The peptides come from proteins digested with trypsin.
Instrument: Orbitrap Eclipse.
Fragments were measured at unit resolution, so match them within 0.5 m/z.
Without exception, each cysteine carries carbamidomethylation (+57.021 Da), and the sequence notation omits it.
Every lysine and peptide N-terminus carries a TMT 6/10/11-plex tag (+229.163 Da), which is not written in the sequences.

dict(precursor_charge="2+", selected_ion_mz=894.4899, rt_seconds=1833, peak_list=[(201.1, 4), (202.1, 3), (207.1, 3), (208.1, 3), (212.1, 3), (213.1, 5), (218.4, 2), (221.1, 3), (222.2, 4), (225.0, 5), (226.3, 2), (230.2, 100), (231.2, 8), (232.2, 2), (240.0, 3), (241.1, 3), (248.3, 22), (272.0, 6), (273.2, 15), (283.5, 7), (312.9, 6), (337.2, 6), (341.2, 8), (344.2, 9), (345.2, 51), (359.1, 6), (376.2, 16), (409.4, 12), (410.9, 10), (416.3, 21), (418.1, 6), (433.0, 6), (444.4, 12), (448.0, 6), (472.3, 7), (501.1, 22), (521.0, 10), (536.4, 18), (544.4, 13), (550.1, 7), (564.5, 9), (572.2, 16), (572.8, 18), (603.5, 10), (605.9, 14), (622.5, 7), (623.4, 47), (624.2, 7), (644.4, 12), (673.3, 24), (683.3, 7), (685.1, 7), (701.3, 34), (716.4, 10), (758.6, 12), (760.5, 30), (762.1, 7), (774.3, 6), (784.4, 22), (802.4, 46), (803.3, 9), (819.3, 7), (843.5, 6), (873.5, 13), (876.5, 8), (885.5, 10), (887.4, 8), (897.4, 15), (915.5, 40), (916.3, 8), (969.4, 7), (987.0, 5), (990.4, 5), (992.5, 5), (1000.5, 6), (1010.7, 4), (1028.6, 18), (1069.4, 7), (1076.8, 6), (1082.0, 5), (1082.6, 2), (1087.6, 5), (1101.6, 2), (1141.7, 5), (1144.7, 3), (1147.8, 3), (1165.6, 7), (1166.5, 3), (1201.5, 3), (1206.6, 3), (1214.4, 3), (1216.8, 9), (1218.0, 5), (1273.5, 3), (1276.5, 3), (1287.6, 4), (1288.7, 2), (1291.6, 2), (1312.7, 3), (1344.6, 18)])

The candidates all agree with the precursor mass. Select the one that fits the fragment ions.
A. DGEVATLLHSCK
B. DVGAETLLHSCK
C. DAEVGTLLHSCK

B: DVGAETLLHSCK. Count the b and y ions that match: 14 for A, 22 for B and 19 for C.

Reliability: 0.99
Matched peaks: 345.2 b(1) | 623.4 y(3) | 802.4 b(6) | 915.5 b(7) | 701.3 b(5) | 760.5 y(4) | 673.3 a(5) or y(10)²⁺ | 501.1 b(3) | 784.4 b(6)-H2O | 416.3 a(2) | 1028.6 b(8) | 536.4 y(2) | 1344.6 y(10) | 572.2 b(4) | 376.2 y(1) | 897.4 b(7)-H2O | 544.4 y(7)²⁺ or a(4) | 873.5 y(5) | 644.4 y(9)²⁺ | 444.4 b(2) | 885.5 parent-H2O²⁺ | 803.3 b(6) iso1 | 1216.8 y(8) | 916.3 b(7) iso1 | 1165.6 b(9) | 683.3 b(5)-H2O | 969.4 y(6)-NH3 | 1087.6 y(7) | 1287.6 y(9) | 1166.5 b(9) iso1 | 1288.7 y(9) iso1